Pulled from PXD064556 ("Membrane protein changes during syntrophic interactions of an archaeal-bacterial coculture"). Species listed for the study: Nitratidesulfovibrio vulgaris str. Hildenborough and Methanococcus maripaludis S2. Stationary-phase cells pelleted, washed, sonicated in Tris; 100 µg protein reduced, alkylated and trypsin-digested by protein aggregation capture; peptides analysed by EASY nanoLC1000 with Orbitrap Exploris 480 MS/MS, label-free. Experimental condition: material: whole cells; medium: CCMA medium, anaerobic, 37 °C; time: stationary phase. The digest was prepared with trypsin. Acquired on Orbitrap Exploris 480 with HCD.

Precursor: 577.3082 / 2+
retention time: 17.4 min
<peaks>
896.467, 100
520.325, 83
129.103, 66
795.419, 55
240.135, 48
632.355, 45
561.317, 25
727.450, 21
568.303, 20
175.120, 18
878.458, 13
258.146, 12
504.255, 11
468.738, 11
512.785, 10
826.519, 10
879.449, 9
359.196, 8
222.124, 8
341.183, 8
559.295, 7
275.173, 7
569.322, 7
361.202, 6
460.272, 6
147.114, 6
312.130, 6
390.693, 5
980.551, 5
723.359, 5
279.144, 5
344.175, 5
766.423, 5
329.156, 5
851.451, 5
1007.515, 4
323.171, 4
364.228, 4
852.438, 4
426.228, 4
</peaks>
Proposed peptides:
#1 EKTYATVWR (0.99)
Modified residues: none
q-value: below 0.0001
Source protein: CDC48 cell division cycle protein family member (MMP0176, Q6M0U2)
Location: 43-51
Neutral mass: 1152.602 Da
Order not shown by the fragments: none
Fragment assignments:
y7	896.467
y6	795.419
b2-H2O	240.135
y5	632.355
y4	561.317
p-H2O²⁺	568.303
y1	175.120
y7-H2O	878.458
b2	258.146
y8²⁺	512.785
b3	359.196
b3-H2O	341.183
y2	361.202
y3	460.272
y2-NH3	344.175
Probably mixed in: DGRVPLQTLR [z=2] - b3 329.156, y6 727.450, b7 766.423, y7 826.519, b9 980.551